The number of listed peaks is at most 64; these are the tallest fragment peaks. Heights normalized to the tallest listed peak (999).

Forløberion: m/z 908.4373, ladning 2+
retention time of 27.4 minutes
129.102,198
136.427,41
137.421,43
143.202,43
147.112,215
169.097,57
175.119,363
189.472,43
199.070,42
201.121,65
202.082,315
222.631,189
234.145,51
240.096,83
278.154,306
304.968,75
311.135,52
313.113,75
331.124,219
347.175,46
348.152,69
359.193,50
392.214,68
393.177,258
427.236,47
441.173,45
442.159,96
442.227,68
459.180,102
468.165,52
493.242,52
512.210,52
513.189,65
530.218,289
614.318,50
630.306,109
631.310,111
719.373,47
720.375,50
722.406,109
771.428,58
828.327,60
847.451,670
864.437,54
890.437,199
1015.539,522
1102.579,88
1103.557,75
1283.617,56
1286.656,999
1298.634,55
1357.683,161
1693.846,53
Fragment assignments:
147.112,y1 +K
234.145,y2 +S
392.214,y4 +SA
847.451,y9
1015.539,y11 +PA
1102.579,y12 +S
1286.656,y14 +PS
1357.683,y15 +A
202.082,b2 +NS
331.124,b3 +E
459.180,b4 +Q
530.218,b5 +A
129.102,y1-H2O
313.113,b3-H2O
441.173,b4-H2O
442.159,b4-NH3
512.210,b5-H2O
513.189,b5-NH3
169.097,AP internal
201.121,SL internal
359.193,GTSL internal
Proposed sequence: NSEQAPSSPAPGTSLSASK
Probability correct: 99%
Close rivals: nothing close
Mods: none
Molecular formula: C74H122N22O31
Error: -2.5 ppm
Explained intensity: 60%
From protein: DNA ligase 3 (Lig3, P97386)
Residues: 237-255
Organism: Mus musculus
Observed mass: 1814.860 Da
Specificity: one end was not made by the enzyme
Order not shown by the fragments: N1-S2, P6-S7, P9-A10, P11-L15, S16-A17

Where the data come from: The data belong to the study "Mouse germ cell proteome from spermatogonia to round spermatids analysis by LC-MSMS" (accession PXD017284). The sample comes from Mus musculus. Recorded for this sample: material: male germ cells; time: round spermatids; fraction: fraction 1. Proteolysis was carried out with trypsin. The peptide ions were fragmented by HCD; the mass spectrometer was Q Exactive HF.